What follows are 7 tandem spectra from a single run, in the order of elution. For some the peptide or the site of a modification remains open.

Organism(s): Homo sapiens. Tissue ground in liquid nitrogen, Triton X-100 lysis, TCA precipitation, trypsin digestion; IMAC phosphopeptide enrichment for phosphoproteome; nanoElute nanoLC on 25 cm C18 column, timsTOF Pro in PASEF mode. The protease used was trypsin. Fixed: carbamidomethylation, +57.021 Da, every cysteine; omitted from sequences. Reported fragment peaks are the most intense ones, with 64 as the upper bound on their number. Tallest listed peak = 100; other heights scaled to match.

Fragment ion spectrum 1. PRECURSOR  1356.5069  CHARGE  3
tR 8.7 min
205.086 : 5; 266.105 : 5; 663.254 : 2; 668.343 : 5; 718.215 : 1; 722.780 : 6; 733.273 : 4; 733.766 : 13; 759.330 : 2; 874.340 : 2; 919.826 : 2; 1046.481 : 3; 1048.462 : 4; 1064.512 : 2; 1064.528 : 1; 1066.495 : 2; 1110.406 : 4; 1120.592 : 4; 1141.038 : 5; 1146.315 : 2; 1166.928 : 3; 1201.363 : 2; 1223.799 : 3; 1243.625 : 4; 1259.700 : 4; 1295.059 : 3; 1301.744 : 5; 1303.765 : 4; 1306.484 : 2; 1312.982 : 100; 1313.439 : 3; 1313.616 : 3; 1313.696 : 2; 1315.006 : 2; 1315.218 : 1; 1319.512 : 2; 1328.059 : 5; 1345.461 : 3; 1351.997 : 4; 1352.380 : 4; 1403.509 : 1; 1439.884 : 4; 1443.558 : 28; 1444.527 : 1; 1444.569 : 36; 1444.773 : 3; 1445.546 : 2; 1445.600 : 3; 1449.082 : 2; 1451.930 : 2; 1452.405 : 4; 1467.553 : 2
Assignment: unassigned

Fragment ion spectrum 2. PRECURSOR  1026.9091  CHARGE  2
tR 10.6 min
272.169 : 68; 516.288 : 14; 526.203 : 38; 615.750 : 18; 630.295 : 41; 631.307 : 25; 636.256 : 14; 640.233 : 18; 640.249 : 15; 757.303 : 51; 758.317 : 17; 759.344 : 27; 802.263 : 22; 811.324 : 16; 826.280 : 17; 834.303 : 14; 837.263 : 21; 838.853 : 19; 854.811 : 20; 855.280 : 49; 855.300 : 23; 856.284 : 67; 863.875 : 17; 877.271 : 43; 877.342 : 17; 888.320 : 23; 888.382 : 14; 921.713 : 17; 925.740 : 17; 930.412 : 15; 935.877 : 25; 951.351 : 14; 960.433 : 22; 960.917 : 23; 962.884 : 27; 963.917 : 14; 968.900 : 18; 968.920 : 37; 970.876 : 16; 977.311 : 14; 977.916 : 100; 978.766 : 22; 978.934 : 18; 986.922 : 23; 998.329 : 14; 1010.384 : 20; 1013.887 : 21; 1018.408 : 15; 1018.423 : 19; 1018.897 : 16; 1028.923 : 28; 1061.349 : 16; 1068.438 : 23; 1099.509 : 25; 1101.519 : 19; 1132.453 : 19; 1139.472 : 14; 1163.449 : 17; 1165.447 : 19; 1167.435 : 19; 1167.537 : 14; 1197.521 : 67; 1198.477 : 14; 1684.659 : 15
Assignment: unidentified

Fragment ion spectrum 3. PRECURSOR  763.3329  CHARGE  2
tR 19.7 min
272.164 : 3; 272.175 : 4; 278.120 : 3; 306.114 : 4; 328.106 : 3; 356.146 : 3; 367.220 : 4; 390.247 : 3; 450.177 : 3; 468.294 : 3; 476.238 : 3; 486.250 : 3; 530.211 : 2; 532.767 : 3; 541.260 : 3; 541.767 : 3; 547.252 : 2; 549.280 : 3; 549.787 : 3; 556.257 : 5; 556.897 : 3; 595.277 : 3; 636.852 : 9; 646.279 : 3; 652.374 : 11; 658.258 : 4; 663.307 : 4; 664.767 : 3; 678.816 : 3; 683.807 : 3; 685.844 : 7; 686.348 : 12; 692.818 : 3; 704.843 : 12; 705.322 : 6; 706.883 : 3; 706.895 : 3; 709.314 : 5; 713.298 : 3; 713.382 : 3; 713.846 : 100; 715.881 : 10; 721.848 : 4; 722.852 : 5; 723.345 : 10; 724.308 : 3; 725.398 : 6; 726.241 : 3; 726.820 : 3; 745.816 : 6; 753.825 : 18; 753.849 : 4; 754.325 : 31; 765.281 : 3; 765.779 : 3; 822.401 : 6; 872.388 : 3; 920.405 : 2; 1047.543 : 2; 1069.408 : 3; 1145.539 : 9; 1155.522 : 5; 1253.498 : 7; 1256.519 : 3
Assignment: TWGDLGAAAGGGT(ph)PSK
Posterior probability: 0.30
Lower-ranked matches: TWGDLGAAAGGGTPS(ph)K (0.25); GFIGT(ph)PAPPVCDSK (0.05)
Annotated peaks (top candidate): 754.325: y8

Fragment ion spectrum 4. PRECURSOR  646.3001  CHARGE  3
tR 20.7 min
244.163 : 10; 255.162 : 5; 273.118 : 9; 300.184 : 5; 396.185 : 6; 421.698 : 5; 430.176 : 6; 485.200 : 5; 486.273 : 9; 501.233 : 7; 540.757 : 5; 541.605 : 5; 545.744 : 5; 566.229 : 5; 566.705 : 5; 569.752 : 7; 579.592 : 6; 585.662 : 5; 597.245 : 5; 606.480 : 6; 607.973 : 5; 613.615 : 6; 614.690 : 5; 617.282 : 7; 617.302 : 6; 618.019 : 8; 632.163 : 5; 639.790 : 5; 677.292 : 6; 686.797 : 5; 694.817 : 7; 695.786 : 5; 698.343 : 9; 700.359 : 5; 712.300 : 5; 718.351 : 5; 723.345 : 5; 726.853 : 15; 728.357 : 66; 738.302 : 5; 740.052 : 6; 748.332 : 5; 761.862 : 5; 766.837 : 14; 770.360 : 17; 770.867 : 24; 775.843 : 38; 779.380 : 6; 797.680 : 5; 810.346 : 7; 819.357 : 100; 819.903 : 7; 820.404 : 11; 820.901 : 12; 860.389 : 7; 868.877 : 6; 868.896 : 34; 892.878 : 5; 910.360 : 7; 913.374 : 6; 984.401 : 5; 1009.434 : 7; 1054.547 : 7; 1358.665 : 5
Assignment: not identified

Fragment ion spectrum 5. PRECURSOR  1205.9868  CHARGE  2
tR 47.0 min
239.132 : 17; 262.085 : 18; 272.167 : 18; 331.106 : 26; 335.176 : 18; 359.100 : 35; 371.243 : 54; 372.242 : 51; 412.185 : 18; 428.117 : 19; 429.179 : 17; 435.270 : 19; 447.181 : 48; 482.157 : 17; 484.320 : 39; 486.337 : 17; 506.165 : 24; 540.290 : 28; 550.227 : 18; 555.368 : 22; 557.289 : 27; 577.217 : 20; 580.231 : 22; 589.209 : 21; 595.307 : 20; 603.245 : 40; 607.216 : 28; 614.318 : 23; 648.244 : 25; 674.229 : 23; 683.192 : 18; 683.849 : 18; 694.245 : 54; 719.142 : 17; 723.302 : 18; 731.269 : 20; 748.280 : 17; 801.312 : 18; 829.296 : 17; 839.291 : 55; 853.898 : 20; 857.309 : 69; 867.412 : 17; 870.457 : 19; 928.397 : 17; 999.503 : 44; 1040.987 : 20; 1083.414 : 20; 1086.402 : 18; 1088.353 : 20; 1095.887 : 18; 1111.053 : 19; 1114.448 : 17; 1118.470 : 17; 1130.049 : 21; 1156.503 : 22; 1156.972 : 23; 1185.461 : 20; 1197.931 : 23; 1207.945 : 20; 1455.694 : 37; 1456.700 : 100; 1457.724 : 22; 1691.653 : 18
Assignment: unassigned

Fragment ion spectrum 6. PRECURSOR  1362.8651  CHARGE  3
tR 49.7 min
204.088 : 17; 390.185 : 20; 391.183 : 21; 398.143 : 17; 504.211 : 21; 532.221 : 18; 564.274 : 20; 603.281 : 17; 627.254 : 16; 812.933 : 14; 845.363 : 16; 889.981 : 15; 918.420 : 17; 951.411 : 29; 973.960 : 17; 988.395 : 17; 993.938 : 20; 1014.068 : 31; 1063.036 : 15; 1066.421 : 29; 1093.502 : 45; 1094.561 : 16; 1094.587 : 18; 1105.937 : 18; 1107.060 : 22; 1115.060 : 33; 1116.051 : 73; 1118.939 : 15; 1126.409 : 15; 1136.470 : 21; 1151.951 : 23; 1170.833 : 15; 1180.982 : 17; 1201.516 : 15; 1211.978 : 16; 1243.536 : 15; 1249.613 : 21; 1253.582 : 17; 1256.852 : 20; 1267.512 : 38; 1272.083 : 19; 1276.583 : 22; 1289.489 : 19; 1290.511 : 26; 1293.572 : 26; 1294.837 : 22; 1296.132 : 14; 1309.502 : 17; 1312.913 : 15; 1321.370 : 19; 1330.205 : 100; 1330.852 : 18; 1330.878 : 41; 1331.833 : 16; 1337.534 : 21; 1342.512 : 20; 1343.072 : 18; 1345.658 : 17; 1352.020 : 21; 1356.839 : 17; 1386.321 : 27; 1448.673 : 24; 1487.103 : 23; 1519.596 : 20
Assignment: no confident match

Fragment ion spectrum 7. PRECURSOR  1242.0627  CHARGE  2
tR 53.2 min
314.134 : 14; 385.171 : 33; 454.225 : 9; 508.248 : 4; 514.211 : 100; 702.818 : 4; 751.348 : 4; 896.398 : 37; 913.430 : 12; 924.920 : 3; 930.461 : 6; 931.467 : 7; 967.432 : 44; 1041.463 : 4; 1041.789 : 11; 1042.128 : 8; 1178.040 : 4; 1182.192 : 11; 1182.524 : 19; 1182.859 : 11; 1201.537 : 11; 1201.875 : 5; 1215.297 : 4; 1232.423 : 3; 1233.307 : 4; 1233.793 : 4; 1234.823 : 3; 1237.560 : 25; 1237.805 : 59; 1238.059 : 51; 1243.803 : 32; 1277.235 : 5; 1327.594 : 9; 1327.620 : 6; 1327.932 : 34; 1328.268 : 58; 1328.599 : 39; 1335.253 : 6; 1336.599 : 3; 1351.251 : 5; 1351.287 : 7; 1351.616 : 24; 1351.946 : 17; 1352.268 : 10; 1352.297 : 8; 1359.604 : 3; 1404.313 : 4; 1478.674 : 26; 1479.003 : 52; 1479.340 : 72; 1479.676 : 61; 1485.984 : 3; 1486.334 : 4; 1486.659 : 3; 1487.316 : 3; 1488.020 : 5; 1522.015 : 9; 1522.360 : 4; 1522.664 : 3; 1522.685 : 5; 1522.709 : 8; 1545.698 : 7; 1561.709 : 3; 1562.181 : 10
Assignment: no reliable match